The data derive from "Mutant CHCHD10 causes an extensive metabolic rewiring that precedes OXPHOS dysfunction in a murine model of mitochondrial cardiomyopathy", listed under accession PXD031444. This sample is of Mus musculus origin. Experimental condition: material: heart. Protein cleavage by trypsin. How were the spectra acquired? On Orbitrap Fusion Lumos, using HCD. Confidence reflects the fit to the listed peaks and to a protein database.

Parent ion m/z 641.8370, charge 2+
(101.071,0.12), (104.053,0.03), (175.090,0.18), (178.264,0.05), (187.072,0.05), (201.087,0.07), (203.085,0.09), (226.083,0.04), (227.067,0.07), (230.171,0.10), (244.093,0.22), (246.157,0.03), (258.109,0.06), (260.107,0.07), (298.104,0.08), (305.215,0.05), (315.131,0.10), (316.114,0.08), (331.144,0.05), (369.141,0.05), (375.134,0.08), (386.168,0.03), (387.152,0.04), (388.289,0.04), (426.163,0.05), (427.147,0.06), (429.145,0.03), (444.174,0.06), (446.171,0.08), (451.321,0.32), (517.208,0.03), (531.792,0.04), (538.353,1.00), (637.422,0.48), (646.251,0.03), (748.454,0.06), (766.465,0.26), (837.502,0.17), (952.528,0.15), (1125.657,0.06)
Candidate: AMQDAEVSK[+304.2071]
Reliability: 99%
Competing matches: none
PTMs: a TMTpro tag on K9
Explained intensity: 85%
Backbone bonds with an ion: 7 of 8
Protein: Stress-70 protein, mitochondrial (Hspa9, P38647)
Location: 369-377
Taxon: Mus musculus
Fragment annotation:
m/z 101.071: immonium Q
m/z 104.053: immonium M
m/z 175.090: a2
m/z 187.072: internal-DA
m/z 201.087: internal-AE
m/z 203.085: b2
m/z 244.093: internal-QD
m/z 260.107: internal-MQ
m/z 298.104: internal-DAE-H2O
m/z 305.215: tag ion
m/z 315.131: internal-QDA
m/z 316.114: internal-DAE
m/z 331.144: b3
m/z 375.134: internal-MQD
m/z 429.145: b4-NH3
m/z 444.174: internal-QDAE
m/z 446.171: b4
m/z 451.321: y1
m/z 517.208: b5
m/z 531.792: y7-H2O^2
m/z 538.353: y2
m/z 637.422: y3
m/z 646.251: b6
m/z 748.454: y4-H2O
m/z 766.465: y4
m/z 837.502: y5
m/z 952.528: y6